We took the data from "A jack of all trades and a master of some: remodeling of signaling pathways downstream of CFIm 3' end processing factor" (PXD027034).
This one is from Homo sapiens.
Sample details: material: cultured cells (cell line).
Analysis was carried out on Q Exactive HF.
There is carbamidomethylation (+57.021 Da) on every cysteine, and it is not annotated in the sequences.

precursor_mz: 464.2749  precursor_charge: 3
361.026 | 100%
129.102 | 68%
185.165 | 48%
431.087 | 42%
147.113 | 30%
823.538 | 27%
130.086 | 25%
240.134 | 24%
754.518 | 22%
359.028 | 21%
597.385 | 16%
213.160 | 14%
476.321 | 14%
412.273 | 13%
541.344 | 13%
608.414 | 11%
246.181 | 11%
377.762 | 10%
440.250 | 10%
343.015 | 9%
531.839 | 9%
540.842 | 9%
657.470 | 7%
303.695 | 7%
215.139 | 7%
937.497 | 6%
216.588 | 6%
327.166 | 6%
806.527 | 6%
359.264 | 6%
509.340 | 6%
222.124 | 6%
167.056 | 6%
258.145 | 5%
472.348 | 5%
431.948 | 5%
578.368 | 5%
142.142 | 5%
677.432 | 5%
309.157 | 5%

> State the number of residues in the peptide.
Residue count: 12.

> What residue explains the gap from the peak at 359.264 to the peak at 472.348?
Gap 113.084: leucine or isoleucine (L/I), residue mass 113.084.

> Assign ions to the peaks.
  147.113 y1
  246.181 y2
  359.264 y3
  472.348 y4
  657.470 y6
  754.518 y7
  377.762 y7^2
  213.160 b2
  129.102 y1-H2O
  130.086 y1-NH3
  823.538 y8-H3PO4
  412.273 y8-H3PO4^2
  476.321 y9-H3PO4^2
  540.842 y10-H3PO4^2
  597.385 y11-H3PO4^2
  185.165 a2
  509.340 PGKLL internal
  608.414 PGKLLV internal

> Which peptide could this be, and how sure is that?
1. VLEKS[Phospho]PGKLLVK [99%]